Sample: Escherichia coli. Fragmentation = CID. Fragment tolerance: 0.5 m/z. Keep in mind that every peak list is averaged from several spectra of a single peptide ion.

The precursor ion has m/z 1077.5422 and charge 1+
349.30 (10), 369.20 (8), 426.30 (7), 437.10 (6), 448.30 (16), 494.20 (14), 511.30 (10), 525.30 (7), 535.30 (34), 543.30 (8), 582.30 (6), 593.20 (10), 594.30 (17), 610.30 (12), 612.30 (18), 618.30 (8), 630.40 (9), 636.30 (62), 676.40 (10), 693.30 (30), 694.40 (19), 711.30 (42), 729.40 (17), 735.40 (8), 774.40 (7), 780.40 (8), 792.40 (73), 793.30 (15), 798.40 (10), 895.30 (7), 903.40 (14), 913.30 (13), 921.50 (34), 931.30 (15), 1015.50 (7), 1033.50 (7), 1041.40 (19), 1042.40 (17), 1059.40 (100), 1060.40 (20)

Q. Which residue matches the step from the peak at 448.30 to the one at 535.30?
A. Observed 87.00, residue mass 87.03, matched to serine (S).

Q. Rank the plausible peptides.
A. GVEGVTSVSDK, probability 99%

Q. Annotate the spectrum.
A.
y3: 349.30
y4: 448.30
b6-H2O: 525.30
y5: 535.30
b6: 543.30
b7-H2O: 612.30
y6-H2O: 618.30
b7: 630.40
y6: 636.30
b8-H2O: 711.30
b8: 729.40
y7: 735.40
y8: 792.40
y8 isotope: 793.30
b9-H2O: 798.40
a10 or y9-H2O: 903.40
y9: 921.50

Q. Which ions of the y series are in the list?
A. y3, y4, y5, y6, y7, y8 and y9.

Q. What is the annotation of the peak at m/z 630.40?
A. m/z 630.40 = b7; the first 7 residues (GVEGVTS), charge 1+.